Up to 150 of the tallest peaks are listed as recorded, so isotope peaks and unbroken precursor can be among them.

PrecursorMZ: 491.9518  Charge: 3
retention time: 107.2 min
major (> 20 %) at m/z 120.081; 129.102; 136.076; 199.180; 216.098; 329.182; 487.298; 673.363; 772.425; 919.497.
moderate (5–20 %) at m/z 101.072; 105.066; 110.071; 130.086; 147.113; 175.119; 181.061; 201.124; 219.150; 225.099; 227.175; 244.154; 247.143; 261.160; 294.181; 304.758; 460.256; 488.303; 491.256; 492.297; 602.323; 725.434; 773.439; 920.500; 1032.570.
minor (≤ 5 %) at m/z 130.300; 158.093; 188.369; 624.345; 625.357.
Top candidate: LLSQIFVADPSKR
Confidence: confident
PTMs: none | Mass error: -1.0 ppm | Bonds covered: 8 of 12 | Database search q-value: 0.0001 | Precursor neutral mass: 1472.834 Da | Stretches of unproven order: S3-Q4, P10-K12
Fragment assignments: {"101.072": "Imm-Q", "120.081": "Imm-F", "158.093": "y1-NH3", "175.119": "y1", "199.180": "a2", "201.124": "internal-LS", "216.098": "internal-SQ", "219.150": "internal-FV-CO", "227.175": "b2", "244.154": "y4++", "247.143": "internal-FV", "261.160": "internal-IF", "329.182": "internal-LSQ", "460.256": "y8++", "487.298": "y4", "488.303": "y4 13C", "602.323": "y5", "624.345": "y11++", "673.363": "y6", "772.425": "y7", "919.497": "y8", "920.500": "y8 13C", "1032.570": "y9"}

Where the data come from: Enzyme used for proteolysis: trypsin. Which instrument? Q Exactive.